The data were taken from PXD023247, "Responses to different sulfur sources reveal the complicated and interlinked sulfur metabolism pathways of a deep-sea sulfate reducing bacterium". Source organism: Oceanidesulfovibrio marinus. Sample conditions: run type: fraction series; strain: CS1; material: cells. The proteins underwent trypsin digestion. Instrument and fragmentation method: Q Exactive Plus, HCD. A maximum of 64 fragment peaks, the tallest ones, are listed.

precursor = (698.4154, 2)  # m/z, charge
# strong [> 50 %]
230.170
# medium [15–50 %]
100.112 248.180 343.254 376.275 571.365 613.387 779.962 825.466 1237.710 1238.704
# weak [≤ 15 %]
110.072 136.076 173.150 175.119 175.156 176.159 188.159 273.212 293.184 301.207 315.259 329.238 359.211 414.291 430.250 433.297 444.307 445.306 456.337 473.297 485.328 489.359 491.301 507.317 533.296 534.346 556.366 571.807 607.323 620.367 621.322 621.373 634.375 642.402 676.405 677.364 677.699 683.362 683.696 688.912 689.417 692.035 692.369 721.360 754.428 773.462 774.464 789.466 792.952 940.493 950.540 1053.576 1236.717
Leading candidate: (+229.16)-LLDAGYTGK(+229.16) (prob. 0.99)
Mods: a TMT 6/10/11-plex tag on the N-terminus and a TMT 6/10/11-plex tag on K9; Elemental formula: C58[13C]8H108N12[15N]2O18; Precursor mass error: -0.9 ppm; Explained intensity: 43%; Backbone bonds with an ion: 7 of 8; Observed mass: 1394.816 Da; Peptide ends: one end was not made by the enzyme; Order taken from the database: G5-Y6
Assignments: y1 (376.275); y2 (433.297); y3 (534.346); y5 (754.428); y6 (825.466); y7 (940.493); y8 (1053.576); b1 (343.254); b2 (456.337); b3 (571.365); b4 (642.402); a1 (315.259); prec-H2O++ (689.417); Y immonium (136.076); tag ion (230.170)